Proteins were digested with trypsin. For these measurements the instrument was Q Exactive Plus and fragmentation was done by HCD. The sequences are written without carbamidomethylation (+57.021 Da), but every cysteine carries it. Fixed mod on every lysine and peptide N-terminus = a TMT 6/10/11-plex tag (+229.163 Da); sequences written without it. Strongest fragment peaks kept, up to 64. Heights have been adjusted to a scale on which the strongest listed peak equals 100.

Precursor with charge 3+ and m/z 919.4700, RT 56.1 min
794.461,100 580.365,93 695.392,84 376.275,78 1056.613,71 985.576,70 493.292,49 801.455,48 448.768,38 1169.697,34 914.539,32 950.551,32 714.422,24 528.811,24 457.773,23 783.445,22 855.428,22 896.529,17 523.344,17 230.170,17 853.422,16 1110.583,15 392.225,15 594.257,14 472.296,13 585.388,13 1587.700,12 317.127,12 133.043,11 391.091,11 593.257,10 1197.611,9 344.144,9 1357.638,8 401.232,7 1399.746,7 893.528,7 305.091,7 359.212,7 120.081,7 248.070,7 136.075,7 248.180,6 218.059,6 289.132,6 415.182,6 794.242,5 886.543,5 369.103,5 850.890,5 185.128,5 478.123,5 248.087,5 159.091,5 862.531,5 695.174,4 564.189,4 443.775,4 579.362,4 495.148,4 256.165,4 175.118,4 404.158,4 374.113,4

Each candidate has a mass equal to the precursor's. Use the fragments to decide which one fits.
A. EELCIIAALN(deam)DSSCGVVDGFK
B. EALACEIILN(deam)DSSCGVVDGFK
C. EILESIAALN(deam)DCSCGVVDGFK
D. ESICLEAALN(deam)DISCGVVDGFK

C (EILESIAALN(deam)DCSCGVVDGFK).

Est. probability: 0.95
Peak annotations:
120.081  immonium F
133.043  immonium C(cam)
185.128  int IA
218.059  int CG
230.170  whole tag
248.070  int CS
256.165  int IAA
305.091  int SCG
317.127  int CGV
344.144  int LN(deam)D
359.212  b1
376.275  y1
391.091  int N(deam)DC
404.158  int SCGV
415.182  int ALN(deam)D
472.296  b2
478.123  int N(deam)DCS
523.344  y2
580.365  y3
695.392  y4
714.422  b4
783.445  b5-18
794.461  y5
801.455  b5
850.890  y13^2+
886.543  a6
893.528  y6
896.529  b6-18
914.539  b6
950.551  y7
985.576  b7
1056.613  b8
1110.583  y8
1169.697  b9
1197.611  y9
1357.638  y10
1399.746  b11
1587.700  y12